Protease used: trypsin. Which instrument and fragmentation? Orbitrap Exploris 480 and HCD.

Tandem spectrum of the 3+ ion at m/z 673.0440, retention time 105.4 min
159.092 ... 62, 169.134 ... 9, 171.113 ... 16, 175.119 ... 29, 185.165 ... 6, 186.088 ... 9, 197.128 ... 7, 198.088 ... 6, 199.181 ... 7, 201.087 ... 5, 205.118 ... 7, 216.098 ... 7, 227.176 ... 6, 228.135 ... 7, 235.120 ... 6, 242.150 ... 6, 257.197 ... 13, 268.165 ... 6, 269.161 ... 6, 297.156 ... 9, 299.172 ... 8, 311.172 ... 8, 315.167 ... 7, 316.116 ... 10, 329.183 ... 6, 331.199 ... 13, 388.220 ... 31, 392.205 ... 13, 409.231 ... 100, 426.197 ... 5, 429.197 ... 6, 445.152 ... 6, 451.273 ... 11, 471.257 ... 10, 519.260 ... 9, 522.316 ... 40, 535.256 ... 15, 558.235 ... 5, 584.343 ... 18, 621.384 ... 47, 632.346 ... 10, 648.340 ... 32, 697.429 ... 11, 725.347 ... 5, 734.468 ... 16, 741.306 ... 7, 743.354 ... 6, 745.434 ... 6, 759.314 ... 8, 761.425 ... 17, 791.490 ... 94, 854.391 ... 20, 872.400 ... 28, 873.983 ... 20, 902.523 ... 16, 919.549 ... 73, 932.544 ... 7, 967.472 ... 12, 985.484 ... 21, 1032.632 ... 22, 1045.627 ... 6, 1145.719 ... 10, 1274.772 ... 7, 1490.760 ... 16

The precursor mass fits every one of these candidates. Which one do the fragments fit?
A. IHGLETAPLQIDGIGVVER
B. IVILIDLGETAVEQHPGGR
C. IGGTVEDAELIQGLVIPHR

C, that is, IGGTVEDAELIQGLVIPHR. In terms of matched b and y ions, the counts are 1 for A, 1 for B and 16 for C.

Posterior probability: 99%
Fragment annotation: 171.113 [b2]; 175.119 [y1]; 186.088 [internal QG]; 198.088 [internal GGT-H2O]; 199.181 [internal LI-CO]; 201.087 [internal AE]; 205.118 [y3 2+]; 216.098 [internal GGT]; 227.176 [internal LI]; 228.135 [b3]; 235.120 [internal PH]; 242.150 [internal IQ]; 299.172 [internal IQG]; 311.172 [b4-H2O]; 315.167 [internal GGTV]; 316.116 [internal EDA]; 329.183 [b4]; 392.205 [y3-NH3]; 409.231 [y3]; 429.197 [internal DAEL]; 522.316 [y4]; 621.384 [y5]; 725.347 [b8-H2O]; 734.468 [y6]; 743.354 [b8]; 791.490 [y7]; 854.391 [b9-H2O]; 872.400 [b9]; 902.523 [y8-NH3]; 919.549 [y8]; 967.472 [b10-H2O]; 985.484 [b10]; 1032.632 [y9]; 1145.719 [y10]